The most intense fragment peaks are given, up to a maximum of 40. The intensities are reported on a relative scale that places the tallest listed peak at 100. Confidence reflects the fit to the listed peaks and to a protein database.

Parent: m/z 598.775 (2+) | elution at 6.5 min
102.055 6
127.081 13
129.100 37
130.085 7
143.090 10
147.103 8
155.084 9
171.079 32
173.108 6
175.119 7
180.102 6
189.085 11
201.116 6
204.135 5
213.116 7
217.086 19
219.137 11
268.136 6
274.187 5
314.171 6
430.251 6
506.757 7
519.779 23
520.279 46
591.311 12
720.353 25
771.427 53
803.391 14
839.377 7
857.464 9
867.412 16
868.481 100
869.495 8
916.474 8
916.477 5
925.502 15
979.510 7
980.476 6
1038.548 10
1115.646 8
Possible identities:
  SELM[+15.9949]ETSEVR 0.90
Molecular formula: C47H81N13O21S
Calculated mass: 1195.5391 Da
Cleavages seen: 5 of 9
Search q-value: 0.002
Observed mass: 1195.535 Da
What each peak is:
ion	m/z
y1	175.119
y2	274.187
y5	591.311
y6	720.353
y8	980.476
y7-CH4SO	803.391
y8-CH4SO	916.474
a2	189.085
imm. E	102.055

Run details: Peptides were produced with trypsin as the protease.